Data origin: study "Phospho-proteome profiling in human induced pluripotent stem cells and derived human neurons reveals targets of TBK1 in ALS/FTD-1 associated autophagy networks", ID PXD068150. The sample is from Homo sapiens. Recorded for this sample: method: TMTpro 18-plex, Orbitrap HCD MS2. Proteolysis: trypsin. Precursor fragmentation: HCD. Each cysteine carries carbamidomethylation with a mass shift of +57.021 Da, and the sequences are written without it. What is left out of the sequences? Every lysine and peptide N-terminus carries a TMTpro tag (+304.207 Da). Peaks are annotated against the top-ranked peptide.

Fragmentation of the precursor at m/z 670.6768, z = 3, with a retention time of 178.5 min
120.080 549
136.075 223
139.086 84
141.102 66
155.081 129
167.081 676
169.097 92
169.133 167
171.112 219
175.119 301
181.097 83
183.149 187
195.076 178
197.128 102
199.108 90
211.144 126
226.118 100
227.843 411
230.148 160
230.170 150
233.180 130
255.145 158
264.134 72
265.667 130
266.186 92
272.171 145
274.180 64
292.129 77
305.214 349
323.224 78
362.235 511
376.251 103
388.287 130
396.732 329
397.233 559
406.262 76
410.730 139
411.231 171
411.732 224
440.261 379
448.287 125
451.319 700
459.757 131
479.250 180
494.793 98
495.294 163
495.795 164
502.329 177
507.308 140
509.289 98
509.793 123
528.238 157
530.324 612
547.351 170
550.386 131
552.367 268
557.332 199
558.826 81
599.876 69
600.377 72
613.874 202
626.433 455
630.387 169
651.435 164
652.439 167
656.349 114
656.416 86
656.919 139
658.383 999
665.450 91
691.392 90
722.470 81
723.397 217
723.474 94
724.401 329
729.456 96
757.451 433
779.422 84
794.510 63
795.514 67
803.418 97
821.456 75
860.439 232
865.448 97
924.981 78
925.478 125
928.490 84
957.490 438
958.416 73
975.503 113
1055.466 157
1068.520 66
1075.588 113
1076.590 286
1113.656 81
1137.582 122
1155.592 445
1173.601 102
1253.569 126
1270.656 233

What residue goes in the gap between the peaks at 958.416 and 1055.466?
That is a gap of 97.050, so it matches proline (P) (residue mass 97.053).

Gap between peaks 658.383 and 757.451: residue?
That is a gap of 99.068, so it matches valine (V) (residue mass 99.068).

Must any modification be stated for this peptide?
Yes, modified as follows: phosphorylation on S12.

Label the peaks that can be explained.
b4 = 658.383 | b3 = 530.324 | Imm-F = 120.080 | b1 = 362.235 | y11-H3PO4 = 1155.592 | y9-H3PO4 = 957.490 | b5 = 757.451 | y4 = 440.261 | cleaved tag = 305.214 | y1 = 175.119 | y8-H3PO4 = 860.439 | y9-H3PO4 2+ = 479.250 | a3 = 502.329 | a4 = 630.387 | y2-NH3 = 255.145 | y9 = 1055.466 | y9 2+ = 528.238 | y2 = 272.171 | y11 = 1253.569 | y6-H3PO4 = 656.349 | y7-H3PO4 = 803.418 | a5 = 729.456 | y8 = 958.416

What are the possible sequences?
GPAQVPTPGFFS[Phospho]PAPR
Confidence in the match: secure